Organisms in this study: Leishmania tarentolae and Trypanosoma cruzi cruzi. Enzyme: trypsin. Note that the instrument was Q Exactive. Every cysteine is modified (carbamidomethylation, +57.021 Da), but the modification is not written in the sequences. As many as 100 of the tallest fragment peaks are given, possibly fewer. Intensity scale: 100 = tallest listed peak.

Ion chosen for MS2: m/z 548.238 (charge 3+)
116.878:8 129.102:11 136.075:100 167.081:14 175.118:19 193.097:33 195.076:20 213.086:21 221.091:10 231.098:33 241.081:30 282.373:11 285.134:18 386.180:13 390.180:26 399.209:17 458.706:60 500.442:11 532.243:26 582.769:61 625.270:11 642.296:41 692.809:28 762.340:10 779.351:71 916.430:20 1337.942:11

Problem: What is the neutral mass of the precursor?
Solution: Subtract 1.00728 from the m/z and multiply the result by 3: 1641.692 Da.

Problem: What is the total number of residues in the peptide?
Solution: Residues: 13.

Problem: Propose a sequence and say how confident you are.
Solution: EEGYTFHHNEHSR
Estimated probability: 99%

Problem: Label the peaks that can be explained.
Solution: {"136.075": "Y immonium", "175.118": "y1", "193.097": "int GY-CO", "221.091": "int GY", "231.098": "a2", "241.081": "b2-H2O", "285.134": "int FH", "386.180": "int TFH", "390.180": "y6²⁺", "399.209": "y3", "458.706": "y7²⁺", "532.243": "y8²⁺", "582.769": "y9²⁺", "625.270": "y5-NH3", "642.296": "y5", "692.809": "y11²⁺", "779.351": "y6"}

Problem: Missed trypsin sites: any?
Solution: It has none.

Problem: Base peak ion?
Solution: m/z 136.075 is Y immonium: the immonium ion of tyrosine.

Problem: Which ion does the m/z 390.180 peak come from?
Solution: m/z 390.180 = y6²⁺; the last 6 residues (HNEHSR), charge 2+.

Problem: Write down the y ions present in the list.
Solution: y1, y3, y5, y6, y7, y8, y9 and y11.